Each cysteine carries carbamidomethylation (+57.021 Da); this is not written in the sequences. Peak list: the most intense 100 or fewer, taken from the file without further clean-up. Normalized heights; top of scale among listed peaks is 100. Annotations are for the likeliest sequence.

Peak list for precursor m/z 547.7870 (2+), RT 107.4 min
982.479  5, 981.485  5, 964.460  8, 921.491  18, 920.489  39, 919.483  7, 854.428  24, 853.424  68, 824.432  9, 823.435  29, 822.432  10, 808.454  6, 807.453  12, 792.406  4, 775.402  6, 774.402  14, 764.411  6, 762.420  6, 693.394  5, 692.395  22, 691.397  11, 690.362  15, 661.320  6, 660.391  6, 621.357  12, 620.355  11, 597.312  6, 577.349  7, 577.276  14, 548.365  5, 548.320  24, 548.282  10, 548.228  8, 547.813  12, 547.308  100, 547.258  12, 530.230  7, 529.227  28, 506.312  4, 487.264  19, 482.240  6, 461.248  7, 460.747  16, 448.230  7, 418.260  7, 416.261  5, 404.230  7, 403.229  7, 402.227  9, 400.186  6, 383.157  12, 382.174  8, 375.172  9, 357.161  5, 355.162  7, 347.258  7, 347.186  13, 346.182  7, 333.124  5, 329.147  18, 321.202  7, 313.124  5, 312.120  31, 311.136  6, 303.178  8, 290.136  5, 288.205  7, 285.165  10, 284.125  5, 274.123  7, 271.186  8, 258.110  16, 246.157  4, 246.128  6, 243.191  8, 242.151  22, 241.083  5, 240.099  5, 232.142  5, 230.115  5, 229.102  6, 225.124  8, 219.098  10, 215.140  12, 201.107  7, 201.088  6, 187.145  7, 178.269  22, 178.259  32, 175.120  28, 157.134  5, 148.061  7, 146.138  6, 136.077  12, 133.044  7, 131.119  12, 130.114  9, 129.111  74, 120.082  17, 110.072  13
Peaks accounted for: 136.08 imm. Y, 175.12 y1, 225.12 b2-NH3, 242.15 b2, 482.24 y7-H2O++, 577.28 y4, 690.36 y5, 853.42 y6, 854.43 y6 iso1, 964.46 y7-NH3, 981.49 y7
Interpretation: LQYLSWER (confident, 99%)
PTMs: none; Chemical formula: C51H75N13O14; Share of listed intensity explained: 16%; Bond coverage: 5 of 7; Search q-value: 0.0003; Protein's organism: Rhizobium etli; Residues the ladder does not order: S5-E7

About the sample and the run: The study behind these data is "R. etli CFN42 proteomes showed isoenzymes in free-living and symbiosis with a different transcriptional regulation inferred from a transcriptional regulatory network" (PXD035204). The sample material stems from Rhizobium etli CFN 42. Sample conditions: strain: CFN42; material: bacteroids from root nodules; setting: symbiosis with Phaseolus vulgaris; time: 18 days post-inoculation. Digestion of the proteins employed trypsin. These are HCD spectra acquired on LTQ.